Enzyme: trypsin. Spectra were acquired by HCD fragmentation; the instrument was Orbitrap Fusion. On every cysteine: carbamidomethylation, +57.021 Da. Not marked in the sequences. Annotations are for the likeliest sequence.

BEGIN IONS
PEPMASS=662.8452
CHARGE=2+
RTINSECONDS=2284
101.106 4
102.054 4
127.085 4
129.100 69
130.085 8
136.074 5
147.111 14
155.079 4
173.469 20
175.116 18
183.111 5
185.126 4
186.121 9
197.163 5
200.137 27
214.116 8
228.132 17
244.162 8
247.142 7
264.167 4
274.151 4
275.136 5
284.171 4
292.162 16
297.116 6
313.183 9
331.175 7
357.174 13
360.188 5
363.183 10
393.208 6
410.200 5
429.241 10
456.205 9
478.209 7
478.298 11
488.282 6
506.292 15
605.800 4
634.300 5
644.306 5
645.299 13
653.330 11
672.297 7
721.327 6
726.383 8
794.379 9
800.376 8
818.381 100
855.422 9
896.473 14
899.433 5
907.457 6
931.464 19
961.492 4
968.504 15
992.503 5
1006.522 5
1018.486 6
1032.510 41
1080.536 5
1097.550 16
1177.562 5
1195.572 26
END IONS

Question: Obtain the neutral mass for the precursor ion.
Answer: Result 1323.676 Da; calc: (m/z − 1.00728) × 2.

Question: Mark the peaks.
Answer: 147.111 y1; 284.171 y2; 726.383 y6; 855.422 y7; 968.504 y8; 1097.550 y9; 228.132 b2; 357.174 b3; 129.100 y1-H2O; 130.085 y1-NH3; 1080.536 y9-NH3; 200.137 a2; 101.106 imm K; 102.054 imm E

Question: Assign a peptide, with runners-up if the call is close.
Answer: NLELENQSLHK, 95%
Apparently also in the isolation window: KYTLPSGVDSEK, 2+, precursor 662.34. Ions: 292.162 b2; 363.183 y3; 393.208 b3; 478.209 y4; 506.292 b4; 634.300 y6; 721.327 y7; 818.381 y8; 931.464 y9; 961.492 b9; 1032.510 y10; 1177.562 b11; 1195.572 y11